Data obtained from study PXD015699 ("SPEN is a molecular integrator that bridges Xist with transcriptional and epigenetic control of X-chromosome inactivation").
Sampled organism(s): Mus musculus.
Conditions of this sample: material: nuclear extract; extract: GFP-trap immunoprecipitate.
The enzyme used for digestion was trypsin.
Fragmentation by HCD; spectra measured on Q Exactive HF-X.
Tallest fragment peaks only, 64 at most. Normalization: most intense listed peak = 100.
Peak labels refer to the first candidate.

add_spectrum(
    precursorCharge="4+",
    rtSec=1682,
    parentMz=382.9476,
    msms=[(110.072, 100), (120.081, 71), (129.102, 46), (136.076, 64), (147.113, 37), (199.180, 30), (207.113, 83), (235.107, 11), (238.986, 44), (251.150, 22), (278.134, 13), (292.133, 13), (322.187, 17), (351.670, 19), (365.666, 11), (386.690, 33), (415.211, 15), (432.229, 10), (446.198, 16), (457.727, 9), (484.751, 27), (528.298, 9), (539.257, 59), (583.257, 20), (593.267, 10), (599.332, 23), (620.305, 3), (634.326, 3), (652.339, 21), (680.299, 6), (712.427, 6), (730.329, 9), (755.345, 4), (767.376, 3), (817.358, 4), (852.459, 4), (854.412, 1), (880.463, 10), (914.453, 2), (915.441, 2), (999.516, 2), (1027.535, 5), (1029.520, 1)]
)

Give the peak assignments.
{"immonium H": 110.072, "immonium F": 120.081, "y1-H2O+": 129.102, "y1+": 147.113, "a2+": 207.113, "b2+": 235.107, "int. HL": 251.150, "int. HLA": 322.187, "y3+": 415.211, "y11+++": 432.229, "int. SRSD": 446.198, "y4+": 528.298, "y5+": 599.332, "b6+": 680.299, "b7+": 817.358}

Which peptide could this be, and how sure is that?
* SFSRSDHLALHMK | 0.99

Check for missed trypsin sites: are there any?
1 left uncut: after R4.

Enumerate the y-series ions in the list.
y1, y3, y4, y5 and y11.